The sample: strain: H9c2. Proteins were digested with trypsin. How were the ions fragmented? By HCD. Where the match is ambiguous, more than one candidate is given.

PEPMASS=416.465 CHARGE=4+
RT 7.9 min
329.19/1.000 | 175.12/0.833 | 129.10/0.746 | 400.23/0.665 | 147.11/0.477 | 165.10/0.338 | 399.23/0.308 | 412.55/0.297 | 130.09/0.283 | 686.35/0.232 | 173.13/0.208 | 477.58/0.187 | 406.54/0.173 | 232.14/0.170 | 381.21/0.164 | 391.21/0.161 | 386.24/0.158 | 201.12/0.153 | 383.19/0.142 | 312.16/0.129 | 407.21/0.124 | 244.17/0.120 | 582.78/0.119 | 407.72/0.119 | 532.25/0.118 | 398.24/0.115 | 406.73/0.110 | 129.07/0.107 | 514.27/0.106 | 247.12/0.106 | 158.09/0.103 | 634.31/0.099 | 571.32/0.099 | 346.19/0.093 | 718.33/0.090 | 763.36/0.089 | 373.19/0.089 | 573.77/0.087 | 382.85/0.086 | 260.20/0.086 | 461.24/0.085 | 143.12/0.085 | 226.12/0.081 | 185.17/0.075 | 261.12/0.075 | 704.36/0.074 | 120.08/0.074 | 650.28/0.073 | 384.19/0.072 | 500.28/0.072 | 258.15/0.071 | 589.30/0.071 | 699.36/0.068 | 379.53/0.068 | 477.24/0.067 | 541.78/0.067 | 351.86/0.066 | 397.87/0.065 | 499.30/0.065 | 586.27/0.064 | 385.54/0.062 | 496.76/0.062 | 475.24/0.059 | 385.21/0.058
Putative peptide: HM[+15.9949]VHEIKGDTVAPGR
Match confidence: confident
PTMs: oxidation on M2 | Elemental formula: C70H115N23O22S | Share of listed intensity explained: 39% | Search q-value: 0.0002 | Observed mass: 1661.831 Da | Residues whose order the peaks leave open: H1-H4, K7-D9
Peak annotations: 175.12 -> y(1), 232.14 -> y(2), 329.19 -> y(3), 165.10 -> y(3)(2+), 400.23 -> y(4), 499.30 -> y(5), 261.12 -> b(4)(2+), 650.28 -> b(5), 763.36 -> b(6), 532.25 -> b(9)(2+), 582.78 -> b(10)(2+), 158.09 -> y(1)-17, 312.16 -> y(3)-17, 586.27 -> b(5)-64, 699.36 -> b(6)-64, 573.77 -> b(10)-18(2+), 226.12 -> APG internal